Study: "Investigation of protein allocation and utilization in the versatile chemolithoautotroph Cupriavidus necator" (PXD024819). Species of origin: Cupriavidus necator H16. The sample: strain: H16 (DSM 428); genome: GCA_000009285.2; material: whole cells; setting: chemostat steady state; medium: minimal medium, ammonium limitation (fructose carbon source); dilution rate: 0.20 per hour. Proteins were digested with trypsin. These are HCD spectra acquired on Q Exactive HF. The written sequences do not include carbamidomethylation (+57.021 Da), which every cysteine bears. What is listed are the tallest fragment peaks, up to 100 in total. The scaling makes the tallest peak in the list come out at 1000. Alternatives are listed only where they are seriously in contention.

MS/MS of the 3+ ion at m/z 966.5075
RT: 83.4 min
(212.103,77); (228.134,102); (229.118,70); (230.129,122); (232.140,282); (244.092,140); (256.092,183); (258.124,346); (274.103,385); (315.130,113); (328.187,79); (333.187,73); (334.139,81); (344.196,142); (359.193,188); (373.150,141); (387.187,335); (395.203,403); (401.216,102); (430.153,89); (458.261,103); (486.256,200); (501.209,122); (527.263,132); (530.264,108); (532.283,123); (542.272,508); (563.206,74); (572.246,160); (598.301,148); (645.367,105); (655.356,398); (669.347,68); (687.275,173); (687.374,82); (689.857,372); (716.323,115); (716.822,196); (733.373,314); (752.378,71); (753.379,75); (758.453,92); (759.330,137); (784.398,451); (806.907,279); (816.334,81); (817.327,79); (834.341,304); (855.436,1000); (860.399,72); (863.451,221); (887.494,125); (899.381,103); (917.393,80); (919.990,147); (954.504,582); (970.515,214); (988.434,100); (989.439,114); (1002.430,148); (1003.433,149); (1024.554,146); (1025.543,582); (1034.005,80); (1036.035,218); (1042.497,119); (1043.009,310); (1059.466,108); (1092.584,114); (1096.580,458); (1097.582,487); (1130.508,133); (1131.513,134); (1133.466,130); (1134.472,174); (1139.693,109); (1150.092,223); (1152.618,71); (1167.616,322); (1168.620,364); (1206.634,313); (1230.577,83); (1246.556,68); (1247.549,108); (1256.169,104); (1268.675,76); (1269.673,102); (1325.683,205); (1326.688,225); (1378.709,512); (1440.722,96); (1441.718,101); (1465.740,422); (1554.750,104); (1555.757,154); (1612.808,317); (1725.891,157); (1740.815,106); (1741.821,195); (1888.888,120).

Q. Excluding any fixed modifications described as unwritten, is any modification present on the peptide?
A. Modifications to report: none.

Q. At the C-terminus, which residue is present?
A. R, that is, arginine.

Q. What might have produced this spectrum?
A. ASDLVLDLMTLLFSPEQHEILAQGTR
Assignment confidence: very strong, 99%
Close rivals: -

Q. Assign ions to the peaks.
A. y_3 333.187; y_5 532.283; y_6 645.367; y_7 758.453; y_8 887.494; y_9 1024.554; y_10 1152.618; y_12 1378.709; y_12 2+ 689.857; y_13 1465.740; y_13 2+ 733.373; y_14 1612.808; y_14 2+ 806.907; y_15 1725.891; y_15 2+ 863.451; y_16 2+ 919.990; y_17 2+ 970.515; y_18 2+ 1036.035; y_19 2+ 1092.584; y_20 2+ 1150.092; y_21 2+ 1206.634; y_22 2+ 1256.169; b_3 274.103; b_4 387.187; b_5 486.256; b_3-H2O 256.092; a_4 359.193; a_5 458.261; internal DLV 328.187

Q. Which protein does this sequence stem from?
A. 2,5-dihydroxypyridine 5,6-dioxygenase (H16_A0925, Q0KD50), residues 93 to 118.